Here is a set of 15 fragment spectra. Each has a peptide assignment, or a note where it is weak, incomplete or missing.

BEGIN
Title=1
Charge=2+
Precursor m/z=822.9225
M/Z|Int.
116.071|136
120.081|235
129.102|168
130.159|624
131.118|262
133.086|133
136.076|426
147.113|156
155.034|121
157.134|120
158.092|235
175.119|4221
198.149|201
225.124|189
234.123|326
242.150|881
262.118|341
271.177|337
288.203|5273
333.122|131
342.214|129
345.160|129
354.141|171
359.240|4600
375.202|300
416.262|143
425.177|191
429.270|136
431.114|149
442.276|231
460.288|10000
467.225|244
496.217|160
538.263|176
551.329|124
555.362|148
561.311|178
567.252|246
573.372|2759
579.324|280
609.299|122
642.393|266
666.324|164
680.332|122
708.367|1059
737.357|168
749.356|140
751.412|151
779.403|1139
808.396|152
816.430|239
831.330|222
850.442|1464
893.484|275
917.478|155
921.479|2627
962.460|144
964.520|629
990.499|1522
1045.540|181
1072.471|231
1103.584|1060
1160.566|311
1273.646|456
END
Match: LQISHEAAAC[Trioxidation]ITALR
How sure: strong
Cleavages seen: 11 of 14; Stretches of unproven order: L1-Q2, I3-H5
Peak annotations:
| m/z | ion |
|---|---|
| 175.119 | y1+ +R |
| 288.203 | y2+ +L |
| 359.240 | y3+ +A |
| 460.288 | y4+ +T |
| 573.372 | y5+ +I |
| 242.150 | b2+ +LQ |
| 579.324 | b5+ +ISH |
| 708.367 | b6+ +E |
| 779.403 | b7+ +A |
| 850.442 | b8+ +A |
| 921.479 | b9+ +A |
| 1072.471 | b10+ +C[Trioxidation] |
| 158.092 | y1-NH3+ |
| 271.177 | y2-NH3+ |
| 342.214 | y3-NH3+ |
| 442.276 | y4-H2O+ |
| 555.362 | y5-H2O+ |
| 225.124 | b2-NH3+ |
| 561.311 | b5-H2O+ |
| 551.329 | a5+ |
| 751.412 | a7+ |
| 893.484 | a9+ |
| 354.141 | int(SHE) |
| 425.177 | int(SHEA) |
| 467.225 | int(ISHE) |

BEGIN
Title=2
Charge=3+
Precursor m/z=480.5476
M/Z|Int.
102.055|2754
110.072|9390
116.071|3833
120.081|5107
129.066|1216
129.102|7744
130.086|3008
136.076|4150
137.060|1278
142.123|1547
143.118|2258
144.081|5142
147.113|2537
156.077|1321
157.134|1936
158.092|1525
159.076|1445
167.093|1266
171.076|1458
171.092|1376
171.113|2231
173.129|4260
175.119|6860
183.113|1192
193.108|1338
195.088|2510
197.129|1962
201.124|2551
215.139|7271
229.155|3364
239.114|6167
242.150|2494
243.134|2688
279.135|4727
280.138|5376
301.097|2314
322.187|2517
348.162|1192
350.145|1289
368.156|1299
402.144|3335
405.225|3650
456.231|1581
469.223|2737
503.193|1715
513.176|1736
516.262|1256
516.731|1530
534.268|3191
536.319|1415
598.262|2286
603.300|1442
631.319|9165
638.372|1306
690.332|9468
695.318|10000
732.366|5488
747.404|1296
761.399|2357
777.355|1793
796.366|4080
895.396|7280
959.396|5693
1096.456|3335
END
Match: LETHM[Dioxidation]TPEM[Oxidation]FR
How sure: strong
Cleavages seen: 9 of 10; Stretches of unproven order: L1-E2
Peak annotations:
| m/z | ion |
|---|---|
| 175.119 | y1+ +R |
| 322.187 | y2+ +F |
| 469.223 | y3+ +M[Oxidation] |
| 598.262 | y4+ +E |
| 695.318 | y5+ +P |
| 348.162 | y5++ |
| 796.366 | y6+ +T |
| 959.396 | y7+ +M[Dioxidation] |
| 1096.456 | y8+ +H |
| 243.134 | b2+ +LE |
| 158.092 | y1-NH3+ |
| 405.225 | y3-CH4SO+ |
| 534.268 | y4-CH4SO+ |
| 631.319 | y5-CH4SO+ |
| 732.366 | y6-CH4SO+ |
| 895.396 | y7-CH4SO+ |
| 215.139 | a2+ |
| 350.145 | int(ETH-H2O) |
| 368.156 | int(ETH) |
| 402.144 | int(THM[Dioxidation]) |
| 503.193 | int(THM[Dioxidation]T) |
| 102.055 | imm(E) |
| 110.072 | imm(H) |
| 120.081 | imm(F) |

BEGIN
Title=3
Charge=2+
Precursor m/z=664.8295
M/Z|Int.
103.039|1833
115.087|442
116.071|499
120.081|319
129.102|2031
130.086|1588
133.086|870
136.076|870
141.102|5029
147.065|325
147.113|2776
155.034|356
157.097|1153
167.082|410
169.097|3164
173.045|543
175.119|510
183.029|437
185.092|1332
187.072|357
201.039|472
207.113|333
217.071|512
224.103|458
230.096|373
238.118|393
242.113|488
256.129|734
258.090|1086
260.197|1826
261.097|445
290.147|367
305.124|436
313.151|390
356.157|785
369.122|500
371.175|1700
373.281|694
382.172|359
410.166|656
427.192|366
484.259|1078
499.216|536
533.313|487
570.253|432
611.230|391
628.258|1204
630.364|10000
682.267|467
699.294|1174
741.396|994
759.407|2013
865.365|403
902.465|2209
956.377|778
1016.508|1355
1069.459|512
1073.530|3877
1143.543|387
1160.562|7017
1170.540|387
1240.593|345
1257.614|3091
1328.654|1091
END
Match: APSGNE[Methyl]EPC[Carbamidomethyl]LLK
How sure: strong
Cleavages seen: 11 of 11; Stretches of unproven order: none
Peak annotations:
| m/z | ion |
|---|---|
| 147.113 | y1+ +K |
| 260.197 | y2+ +L |
| 373.281 | y3+ +L |
| 533.313 | y4+ +C[Carbamidomethyl] |
| 630.364 | y5+ +P |
| 759.407 | y6+ +E |
| 902.465 | y7+ +E[Methyl] |
| 1016.508 | y8+ +N |
| 1073.530 | y9+ +G |
| 1160.562 | y10+ +S |
| 1257.614 | y11+ +P |
| 169.097 | b2+ +AP |
| 256.129 | b3+ +S |
| 313.151 | b4+ +G |
| 427.192 | b5+ +N |
| 570.253 | b6+ +E[Methyl] |
| 699.294 | b7+ +E |
| 956.377 | b9+ +PC[Carbamidomethyl] |
| 1069.459 | b10+ +L |
| 129.102 | y1-H2O+ |
| 130.086 | y1-NH3+ |
| 741.396 | y6-H2O+ |
| 1143.543 | y10-NH3+ |
| 1240.593 | y11-NH3+ |
| 238.118 | b3-H2O+ |
| 410.166 | b5-NH3+ |
| 682.267 | b7-NH3+ |
| 141.102 | a2+ |
| 1328.654 | precursor+ |
| 157.097 | int(PS-CO) |
| 167.082 | int(PS-H2O) |
| 185.092 | int(PS) |
| 224.103 | int(PSG-H2O) |
| 230.096 | int(PC[Carbamidomethyl]-CO) |
| 242.113 | int(PSG) |
| 258.090 | int(PC[Carbamidomethyl]) |
| 356.157 | int(PSGN) |
| 371.175 | int(PC[Carbamidomethyl]L) |
| 484.259 | int(PC[Carbamidomethyl]LL) |
| 499.216 | int(PSGNE[Methyl]) |
| 628.258 | int(PSGNE[Methyl]E) |

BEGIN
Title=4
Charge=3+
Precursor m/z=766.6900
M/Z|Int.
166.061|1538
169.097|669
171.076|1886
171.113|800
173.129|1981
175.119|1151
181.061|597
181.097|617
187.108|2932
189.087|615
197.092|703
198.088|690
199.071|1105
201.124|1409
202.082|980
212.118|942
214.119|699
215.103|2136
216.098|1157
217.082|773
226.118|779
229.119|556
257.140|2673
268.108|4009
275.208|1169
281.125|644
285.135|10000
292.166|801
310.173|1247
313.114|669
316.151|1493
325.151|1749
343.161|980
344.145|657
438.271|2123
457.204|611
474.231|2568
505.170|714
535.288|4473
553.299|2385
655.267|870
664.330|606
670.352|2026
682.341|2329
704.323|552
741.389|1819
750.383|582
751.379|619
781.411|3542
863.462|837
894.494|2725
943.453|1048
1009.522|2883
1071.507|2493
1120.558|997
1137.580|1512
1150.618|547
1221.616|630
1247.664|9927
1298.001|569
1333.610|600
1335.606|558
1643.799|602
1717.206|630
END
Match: [Delta:H(2)C(2)]-TSQNSELNNM[Oxidation]QDLVEDYKK
How sure: strong
Cleavages seen: 11 of 18; Stretches of unproven order: T1-S2, S5-M10
Peak annotations:
| m/z | ion |
|---|---|
| 275.208 | y2+ +KK |
| 438.271 | y3+ +Y |
| 553.299 | y4+ +D |
| 682.341 | y5+ +E |
| 781.411 | y6+ +V |
| 894.494 | y7+ +L |
| 1009.522 | y8+ +D |
| 1137.580 | y9+ +Q |
| 215.103 | b2+ +[Delta:H(2)C(2)]-TS |
| 343.161 | b3+ +Q |
| 457.204 | b4+ +N |
| 535.288 | y4-H2O+ |
| 664.330 | y5-H2O+ |
| 1120.558 | y9-NH3+ |
| 197.092 | b2-H2O+ |
| 325.151 | b3-H2O+ |
| 655.267 | b6-H2O+ |
| 187.108 | a2+ |
| 344.145 | int(VED) |
| 505.170 | int(NM[Oxidation]QD) |

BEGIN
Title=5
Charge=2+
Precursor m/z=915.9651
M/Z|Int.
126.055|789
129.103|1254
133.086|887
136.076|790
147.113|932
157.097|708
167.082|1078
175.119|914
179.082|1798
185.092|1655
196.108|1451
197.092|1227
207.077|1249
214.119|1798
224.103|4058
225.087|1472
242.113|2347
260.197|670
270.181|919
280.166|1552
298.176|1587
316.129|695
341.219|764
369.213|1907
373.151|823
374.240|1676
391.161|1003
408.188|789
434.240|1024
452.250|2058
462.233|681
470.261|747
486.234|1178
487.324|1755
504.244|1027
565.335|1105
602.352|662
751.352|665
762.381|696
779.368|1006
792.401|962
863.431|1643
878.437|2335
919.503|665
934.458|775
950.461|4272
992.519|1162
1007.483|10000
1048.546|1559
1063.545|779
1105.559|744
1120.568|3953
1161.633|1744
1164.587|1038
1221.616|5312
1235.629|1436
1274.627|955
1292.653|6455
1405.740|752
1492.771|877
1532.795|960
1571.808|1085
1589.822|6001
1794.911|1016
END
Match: [Acetyl]-QAPSIATIGSTC[Carbamidomethyl]DLNLK
How sure: weak
Peak annotations:
| m/z | ion |
|---|---|
| 147.113 | y1+ +K |
| 260.197 | y2+ +L |
| 374.240 | y3+ +N |
| 487.324 | y4+ +L |
| 602.352 | y5+ +D |
| 762.381 | y6+ +C[Carbamidomethyl] |
| 863.431 | y7+ +T |
| 950.461 | y8+ +S |
| 1007.483 | y9+ +G |
| 504.244 | y9++ |
| 1120.568 | y10+ +I |
| 1221.616 | y11+ +T |
| 1292.653 | y12+ +A |
| 1405.740 | y13+ +I |
| 1492.771 | y14+ +S |
| 1589.822 | y15+ +P |
| 242.113 | b2+ +[Acetyl]-QA |
| 129.103 | y1-H2O+ |
| 1571.808 | y15-H2O+ |
| 224.103 | b2-H2O+ |
| 225.087 | b2-NH3+ |
| 408.188 | b4-H2O+ |
| 214.119 | a2+ |
| 157.097 | int(PS-CO) |
| 167.082 | int(PS-H2O) |
| 185.092 | int(PS) |
| 280.166 | int(PSI-H2O) |
| 298.176 | int(PSI) |
| 341.219 | int(LNL) |
| 369.213 | int(APSI) |
| 470.261 | int(PSIAT) |

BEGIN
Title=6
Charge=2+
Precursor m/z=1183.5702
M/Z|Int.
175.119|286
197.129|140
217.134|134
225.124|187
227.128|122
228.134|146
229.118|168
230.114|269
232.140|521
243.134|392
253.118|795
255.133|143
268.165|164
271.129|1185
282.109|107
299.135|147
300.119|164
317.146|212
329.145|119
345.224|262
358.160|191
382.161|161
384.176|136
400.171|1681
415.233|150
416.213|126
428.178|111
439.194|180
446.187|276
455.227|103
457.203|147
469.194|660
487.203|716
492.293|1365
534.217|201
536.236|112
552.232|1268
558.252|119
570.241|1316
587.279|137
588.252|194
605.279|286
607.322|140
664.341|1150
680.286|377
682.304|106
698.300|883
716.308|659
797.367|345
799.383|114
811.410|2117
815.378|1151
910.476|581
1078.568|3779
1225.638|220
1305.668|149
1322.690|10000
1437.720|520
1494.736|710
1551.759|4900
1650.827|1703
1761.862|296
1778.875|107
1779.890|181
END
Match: [Acetyl]-VEESTQVGGDPFPAVFGDFLGR
How sure: strong
Cleavages seen: 19 of 21; Stretches of unproven order: V1-E2, P13-A14
Peak annotations:
| m/z | ion |
|---|---|
| 175.119 | y1+ +R |
| 232.140 | y2+ +G |
| 345.224 | y3+ +L |
| 492.293 | y4+ +F |
| 607.322 | y5+ +D |
| 664.341 | y6+ +G |
| 811.410 | y7+ +F |
| 910.476 | y8+ +V |
| 1078.568 | y10+ +PA |
| 1225.638 | y11+ +F |
| 1322.690 | y12+ +P |
| 1437.720 | y13+ +D |
| 1494.736 | y14+ +G |
| 1551.759 | y15+ +G |
| 1650.827 | y16+ +V |
| 1778.875 | y17+ +Q |
| 271.129 | b2+ +[Acetyl]-VE |
| 400.171 | b3+ +E |
| 487.203 | b4+ +S |
| 588.252 | b5+ +T |
| 716.308 | b6+ +Q |
| 815.378 | b7+ +V |
| 1305.668 | y12-NH3+ |
| 1761.862 | y17-NH3+ |
| 253.118 | b2-H2O+ |
| 382.161 | b3-H2O+ |
| 469.194 | b4-H2O+ |
| 570.241 | b5-H2O+ |
| 698.300 | b6-H2O+ |
| 797.367 | b7-H2O+ |
| 243.134 | a2+ |
| 228.134 | int(QV) |
| 230.114 | int(TQ) |
| 268.165 | int(PAV) |
| 299.135 | int(STQ-H2O) |
| 317.146 | int(STQ) |
| 329.145 | int(VGGD) |
| 415.233 | int(FPAV) |
| 416.213 | int(STQV) |
| 446.187 | int(ESTQ) |
| 587.279 | int(PAVFGD) |
| 1779.890 | y17+ isotope |

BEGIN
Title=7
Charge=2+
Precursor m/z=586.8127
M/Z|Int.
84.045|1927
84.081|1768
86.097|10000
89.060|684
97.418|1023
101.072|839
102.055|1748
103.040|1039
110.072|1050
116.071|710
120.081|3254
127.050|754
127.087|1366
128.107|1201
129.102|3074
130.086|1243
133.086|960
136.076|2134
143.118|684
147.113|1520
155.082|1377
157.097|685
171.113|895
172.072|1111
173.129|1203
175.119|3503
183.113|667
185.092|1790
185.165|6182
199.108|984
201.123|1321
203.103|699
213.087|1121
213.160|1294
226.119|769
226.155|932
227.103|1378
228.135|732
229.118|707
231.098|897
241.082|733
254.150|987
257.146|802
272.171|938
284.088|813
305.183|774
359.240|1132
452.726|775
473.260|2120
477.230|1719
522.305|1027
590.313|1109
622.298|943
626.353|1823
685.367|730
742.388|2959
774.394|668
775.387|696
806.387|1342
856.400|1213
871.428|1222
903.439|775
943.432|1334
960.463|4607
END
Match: LVGPSEIGDASK
How sure: very strong
Cleavages seen: 7 of 11; Stretches of unproven order: L1-V2, S5-E6, G8-D9, A10-S11
Peak annotations:
| m/z | ion |
|---|---|
| 147.113 | y1+ +K |
| 305.183 | y3+ +AS |
| 477.230 | y5+ +GD |
| 590.313 | y6+ +I |
| 806.387 | y8+ +SE |
| 903.439 | y9+ +P |
| 960.463 | y10+ +G |
| 213.160 | b2+ +LV |
| 129.102 | y1-H2O+ |
| 130.086 | y1-NH3+ |
| 943.432 | y10-NH3+ |
| 185.165 | a2+ |
| 254.150 | int(VGP) |
| 84.045 | imm(E-H2O) |
| 84.081 | imm(K-NH3) |
| 86.097 | imm(L/I) |
| 102.055 | imm(E) |

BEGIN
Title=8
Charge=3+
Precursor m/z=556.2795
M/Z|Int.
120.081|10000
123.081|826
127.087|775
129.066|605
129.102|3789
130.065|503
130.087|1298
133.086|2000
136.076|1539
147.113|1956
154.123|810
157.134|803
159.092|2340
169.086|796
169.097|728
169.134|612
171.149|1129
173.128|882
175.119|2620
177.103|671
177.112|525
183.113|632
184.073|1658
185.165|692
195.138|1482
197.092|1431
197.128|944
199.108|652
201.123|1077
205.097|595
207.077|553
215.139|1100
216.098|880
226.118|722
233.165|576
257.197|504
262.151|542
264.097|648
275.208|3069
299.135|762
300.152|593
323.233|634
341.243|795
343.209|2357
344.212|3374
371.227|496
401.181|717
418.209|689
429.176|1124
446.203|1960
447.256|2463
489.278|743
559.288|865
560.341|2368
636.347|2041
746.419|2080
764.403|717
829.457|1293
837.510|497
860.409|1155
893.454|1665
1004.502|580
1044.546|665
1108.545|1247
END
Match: [Delta:H(2)C(2)]-QSGFLSQM[Oxidation]WIGDKK
How sure: weak
Peak annotations:
| m/z | ion |
|---|---|
| 147.113 | y1+ +K |
| 275.208 | y2+ +K |
| 447.256 | y4+ +GD |
| 560.341 | y5+ +I |
| 746.419 | y6+ +W |
| 893.454 | y7+ +M[Oxidation] |
| 1108.545 | y9+ +SQ |
| 299.135 | b3+ +[Delta:H(2)C(2)]-QSG |
| 446.203 | b4+ +F |
| 559.288 | b5+ +L |
| 129.102 | y1-H2O+ |
| 130.087 | y1-NH3+ |
| 257.197 | y2-H2O+ |
| 829.457 | y7-CH4SO+ |
| 1044.546 | y9-CH4SO+ |
| 429.176 | b4-NH3+ |
| 127.087 | a1+ |
| 418.209 | a4+ |
| 173.128 | int(LS-CO) |
| 177.103 | int(GF-CO) |
| 183.113 | int(LS-H2O) |
| 201.123 | int(LS) |
| 205.097 | int(GF) |
| 216.098 | int(SQ) |
| 120.081 | imm(F) |
| 159.092 | imm(W) |

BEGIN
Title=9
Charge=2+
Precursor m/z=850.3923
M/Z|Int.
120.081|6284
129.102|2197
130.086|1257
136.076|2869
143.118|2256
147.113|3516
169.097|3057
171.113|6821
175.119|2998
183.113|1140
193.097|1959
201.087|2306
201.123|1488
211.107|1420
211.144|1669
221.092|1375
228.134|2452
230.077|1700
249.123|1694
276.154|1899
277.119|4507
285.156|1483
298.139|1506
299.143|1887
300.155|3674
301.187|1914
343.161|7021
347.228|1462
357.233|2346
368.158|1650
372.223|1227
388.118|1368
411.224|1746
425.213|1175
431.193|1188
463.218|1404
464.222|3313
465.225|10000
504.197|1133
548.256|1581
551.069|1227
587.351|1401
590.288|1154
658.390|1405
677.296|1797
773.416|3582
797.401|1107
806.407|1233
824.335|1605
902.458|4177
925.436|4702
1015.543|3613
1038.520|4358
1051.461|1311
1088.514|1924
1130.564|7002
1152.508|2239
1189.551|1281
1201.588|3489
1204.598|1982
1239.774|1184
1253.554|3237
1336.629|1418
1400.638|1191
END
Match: VAEFTTNLM[Oxidation]EE[Methyl]EEK
How sure: weak
Alternative assignments: VAEFTTNLM[Oxidation]EEE[Methyl]EK, weak
The fragments leave the site open.
Peak annotations for the leading candidate:
| m/z | ion |
|---|---|
| 147.113 | y1+ +K |
| 276.154 | y2+ +E |
| 548.256 | y4+ +E[Methyl]E |
| 677.296 | y5+ +E |
| 824.335 | y6+ +M[Oxidation] |
| 1051.461 | y8+ +NL |
| 1253.554 | y10+ +TT |
| 171.113 | b2+ +VA |
| 300.155 | b3+ +E |
| 129.102 | y1-H2O+ |
| 130.086 | y1-NH3+ |
| 1088.514 | y9-CH4SO+ |
| 1189.551 | y10-CH4SO+ |
| 1336.629 | y11-CH4SO+ |
| 143.118 | a2+ |
| 120.081 | imm(F) |

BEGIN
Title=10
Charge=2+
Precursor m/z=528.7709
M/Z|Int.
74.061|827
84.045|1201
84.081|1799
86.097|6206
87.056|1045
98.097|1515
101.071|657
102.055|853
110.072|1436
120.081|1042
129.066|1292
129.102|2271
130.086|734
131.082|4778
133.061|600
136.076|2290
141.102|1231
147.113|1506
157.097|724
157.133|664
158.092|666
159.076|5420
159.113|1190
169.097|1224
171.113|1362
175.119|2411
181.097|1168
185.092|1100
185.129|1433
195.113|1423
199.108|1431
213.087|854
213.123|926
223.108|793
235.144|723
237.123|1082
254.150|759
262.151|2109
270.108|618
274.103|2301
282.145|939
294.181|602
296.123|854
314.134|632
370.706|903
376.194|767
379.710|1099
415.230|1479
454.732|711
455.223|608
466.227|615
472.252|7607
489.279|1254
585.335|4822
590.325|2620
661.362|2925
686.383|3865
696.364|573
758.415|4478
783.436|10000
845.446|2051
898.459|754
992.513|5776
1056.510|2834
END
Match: SADPTLGPE[Methyl]R
How sure: strong
Cleavages seen: 7 of 9; Stretches of unproven order: S1-A2, P8-E9
Peak annotations:
| m/z | ion |
|---|---|
| 175.119 | y1+ +R |
| 415.230 | y3+ +PE[Methyl] |
| 472.252 | y4+ +G |
| 585.335 | y5+ +L |
| 686.383 | y6+ +T |
| 783.436 | y7+ +P |
| 898.459 | y8+ +D |
| 159.076 | b2+ +SA |
| 274.103 | b3+ +D |
| 158.092 | y1-NH3+ |
| 455.223 | y4-NH3+ |
| 131.082 | a2+ |
| 171.113 | int(LG) |
| 181.097 | int(PT-H2O) |
| 185.092 | int(DP-CO) |
| 199.108 | int(PT) |
| 213.087 | int(DP) |
| 296.123 | int(DPT-H2O) |
| 314.134 | int(DPT) |
| 74.061 | imm(T) |
| 86.097 | imm(L/I) |

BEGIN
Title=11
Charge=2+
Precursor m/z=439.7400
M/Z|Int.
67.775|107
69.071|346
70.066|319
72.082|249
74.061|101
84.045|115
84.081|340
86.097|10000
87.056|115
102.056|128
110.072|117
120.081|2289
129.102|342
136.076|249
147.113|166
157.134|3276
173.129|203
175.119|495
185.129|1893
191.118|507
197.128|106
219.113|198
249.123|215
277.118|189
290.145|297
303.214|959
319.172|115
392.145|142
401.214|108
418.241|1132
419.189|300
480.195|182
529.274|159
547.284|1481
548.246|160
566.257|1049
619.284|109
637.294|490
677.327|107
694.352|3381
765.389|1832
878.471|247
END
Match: IAFEDRK
How sure: very strong
Cleavages seen: 6 of 6; Stretches of unproven order: none
Peak annotations:
| m/z | ion |
|---|---|
| 147.113 | y1+ +K |
| 303.214 | y2+ +R |
| 418.241 | y3+ +D |
| 547.284 | y4+ +E |
| 694.352 | y5+ +F |
| 765.389 | y6+ +A |
| 185.129 | b2+ +IA |
| 129.102 | y1-H2O+ |
| 401.214 | y3-NH3+ |
| 529.274 | y4-H2O+ |
| 677.327 | y5-NH3+ |
| 157.134 | a2+ |
| 878.471 | precursor+ |
| 191.118 | int(AF-CO) |
| 219.113 | int(AF) |
| 249.123 | int(FE-CO) |
| 277.118 | int(FE) |
| 392.145 | int(FED) |
| 548.246 | int(FEDR) |
| 84.045 | imm(E-H2O) |
| 84.081 | imm(K-NH3) |
| 86.097 | imm(L/I) |
| 102.056 | imm(E) |
| 120.081 | imm(F) |

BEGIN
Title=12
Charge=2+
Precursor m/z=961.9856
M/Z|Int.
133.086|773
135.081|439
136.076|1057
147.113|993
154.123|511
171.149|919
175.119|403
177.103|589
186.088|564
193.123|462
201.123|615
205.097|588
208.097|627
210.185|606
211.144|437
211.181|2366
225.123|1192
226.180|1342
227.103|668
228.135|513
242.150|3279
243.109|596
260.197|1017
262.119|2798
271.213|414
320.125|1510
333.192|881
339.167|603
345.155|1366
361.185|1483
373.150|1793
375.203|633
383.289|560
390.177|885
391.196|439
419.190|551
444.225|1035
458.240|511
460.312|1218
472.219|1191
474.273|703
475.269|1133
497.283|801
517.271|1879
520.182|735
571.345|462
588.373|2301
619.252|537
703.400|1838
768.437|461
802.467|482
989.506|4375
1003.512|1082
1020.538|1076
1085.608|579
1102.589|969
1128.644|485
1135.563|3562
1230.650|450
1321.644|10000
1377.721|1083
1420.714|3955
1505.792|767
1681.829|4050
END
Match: LQGGFVWDW[Dioxidation]VDQSLIK
How sure: strong
Cleavages seen: 11 of 15; Stretches of unproven order: L1-Q2, G3-F5, S13-L14
Peak annotations:
| m/z | ion |
|---|---|
| 147.113 | y1+ +K |
| 260.197 | y2+ +I |
| 460.312 | y4+ +SL |
| 588.373 | y5+ +Q |
| 703.400 | y6+ +D |
| 802.467 | y7+ +V |
| 1020.538 | y8+ +W[Dioxidation] |
| 1135.563 | y9+ +D |
| 1321.644 | y10+ +W |
| 1420.714 | y11+ +V |
| 1681.829 | y14+ +GGF |
| 242.150 | b2+ +LQ |
| 571.345 | y5-NH3+ |
| 1003.512 | y8-NH3+ |
| 225.123 | b2-NH3+ |
| 339.167 | b4-NH3+ |
| 177.103 | int(GF-CO) |
| 186.088 | int(QG) |
| 201.123 | int(SL) |
| 205.097 | int(GF) |
| 243.109 | int(QGG) |
| 262.119 | int(GGF) |
| 361.185 | int(GGFV) |
| 390.177 | int(QGGF) |
| 520.182 | int(WDW[Dioxidation]) |
| 619.252 | int(VWDW[Dioxidation]) |

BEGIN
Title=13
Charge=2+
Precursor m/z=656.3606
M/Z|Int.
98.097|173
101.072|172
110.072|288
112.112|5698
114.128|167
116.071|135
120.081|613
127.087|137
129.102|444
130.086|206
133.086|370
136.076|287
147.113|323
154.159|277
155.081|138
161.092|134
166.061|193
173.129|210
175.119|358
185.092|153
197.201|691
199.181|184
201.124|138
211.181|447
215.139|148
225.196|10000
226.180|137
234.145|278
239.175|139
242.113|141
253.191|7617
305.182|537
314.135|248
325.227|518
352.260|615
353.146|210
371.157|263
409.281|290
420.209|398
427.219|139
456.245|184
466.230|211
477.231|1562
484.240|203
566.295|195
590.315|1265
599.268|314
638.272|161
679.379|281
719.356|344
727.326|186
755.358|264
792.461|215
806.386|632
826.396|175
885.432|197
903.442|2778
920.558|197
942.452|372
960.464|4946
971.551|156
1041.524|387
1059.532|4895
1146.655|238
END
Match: [Delta:H(2)C(2)]-ILVGPSEIGDASK
How sure: moderate
Peak annotations:
| m/z | ion |
|---|---|
| 147.113 | y1+ +K |
| 234.145 | y2+ +S |
| 305.182 | y3+ +A |
| 420.209 | y4+ +D |
| 477.231 | y5+ +G |
| 590.315 | y6+ +I |
| 719.356 | y7+ +E |
| 806.386 | y8+ +S |
| 903.442 | y9+ +P |
| 960.464 | y10+ +G |
| 1059.532 | y11+ +V |
| 253.191 | b2+ +[Delta:H(2)C(2)]-IL |
| 352.260 | b3+ +V |
| 409.281 | b4+ +G |
| 129.102 | y1-H2O+ |
| 130.086 | y1-NH3+ |
| 885.432 | y9-H2O+ |
| 942.452 | y10-H2O+ |
| 1041.524 | y11-H2O+ |
| 112.112 | a1+ |
| 225.196 | a2+ |
| 127.087 | int(GP-CO) |
| 155.081 | int(GP) |
| 185.092 | int(PS) |
| 242.113 | int(GPS) |
| 314.135 | int(PSE) |
| 371.157 | int(GPSE) |
| 427.219 | int(PSEI) |
| 484.240 | int(PSEIG) |
| 599.268 | int(PSEIGD) |

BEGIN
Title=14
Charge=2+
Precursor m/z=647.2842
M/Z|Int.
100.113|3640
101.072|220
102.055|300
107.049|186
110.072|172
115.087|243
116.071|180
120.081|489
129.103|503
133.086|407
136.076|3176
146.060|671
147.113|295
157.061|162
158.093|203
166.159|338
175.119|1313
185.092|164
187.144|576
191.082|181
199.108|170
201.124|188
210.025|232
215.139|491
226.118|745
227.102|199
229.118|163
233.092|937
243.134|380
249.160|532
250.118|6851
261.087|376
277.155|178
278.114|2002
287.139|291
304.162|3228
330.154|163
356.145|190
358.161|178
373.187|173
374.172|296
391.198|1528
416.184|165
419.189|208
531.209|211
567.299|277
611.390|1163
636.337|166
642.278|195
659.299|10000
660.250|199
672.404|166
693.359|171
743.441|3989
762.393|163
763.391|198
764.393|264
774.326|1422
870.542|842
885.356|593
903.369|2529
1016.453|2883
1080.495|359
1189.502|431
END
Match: NYLEDPE[Methyl]DER
How sure: strong
Cleavages seen: 7 of 9; Stretches of unproven order: N1-Y2, P6-E7
Peak annotations:
| m/z | ion |
|---|---|
| 175.119 | y1+ +R |
| 304.162 | y2+ +E |
| 419.189 | y3+ +D |
| 659.299 | y5+ +PE[Methyl] |
| 330.154 | y5++ |
| 774.326 | y6+ +D |
| 903.369 | y7+ +E |
| 1016.453 | y8+ +L |
| 278.114 | b2+ +NY |
| 391.198 | b3+ +L |
| 158.093 | y1-NH3+ |
| 287.139 | y2-NH3+ |
| 642.278 | y5-NH3+ |
| 885.356 | y7-H2O+ |
| 261.087 | b2-NH3+ |
| 373.187 | b3-H2O+ |
| 374.172 | b3-NH3+ |
| 250.118 | a2+ |
| 215.139 | int(LE-CO) |
| 243.134 | int(LE) |
| 249.160 | int(YL-CO) |
| 277.155 | int(YL) |
| 356.145 | int(DPE[Methyl]) |
| 358.161 | int(LED) |
| 102.055 | imm(E) |
| 136.076 | imm(Y) |

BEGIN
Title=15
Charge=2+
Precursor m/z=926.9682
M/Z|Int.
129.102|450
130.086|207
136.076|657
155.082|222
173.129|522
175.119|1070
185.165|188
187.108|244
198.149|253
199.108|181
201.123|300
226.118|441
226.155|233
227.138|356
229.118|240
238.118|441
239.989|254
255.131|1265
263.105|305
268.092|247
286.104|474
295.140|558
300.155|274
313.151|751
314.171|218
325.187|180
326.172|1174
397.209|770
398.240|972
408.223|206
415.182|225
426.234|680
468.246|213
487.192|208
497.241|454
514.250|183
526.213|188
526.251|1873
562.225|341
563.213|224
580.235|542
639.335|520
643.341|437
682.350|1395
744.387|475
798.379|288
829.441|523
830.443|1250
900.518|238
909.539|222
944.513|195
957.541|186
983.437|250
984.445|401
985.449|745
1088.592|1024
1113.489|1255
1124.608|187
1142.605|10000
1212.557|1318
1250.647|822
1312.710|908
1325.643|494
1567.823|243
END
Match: [Acetyl]-ENPGTGIPTTVTPEIER
How sure: weak
Peak annotations:
| m/z | ion |
|---|---|
| 175.119 | y1+ +R |
| 643.341 | y5+ |
| 744.387 | y6+ +T |
| 944.513 | y8+ +TV |
| 1142.605 | y10+ +PT |
| 1312.710 | y12+ +GI |
| 1567.823 | y15+ +PGT |
| 286.104 | b2+ +[Acetyl]-EN |
| 268.092 | b2-H2O+ |
| 580.235 | b6-H2O+ |
| 300.155 | int(PTT) |
| 313.151 | int(PGTG) |
| 426.234 | int(PGTGI) |

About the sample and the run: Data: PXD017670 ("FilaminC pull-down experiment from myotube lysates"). Species in the dataset: Homo sapiens and Mus musculus. Protein digestion was performed with trypsin. Data were collected on Q Exactive. These are deconvoluted peaks, so an ion of higher charge, the precursor included, can appear at its 1+ m/z.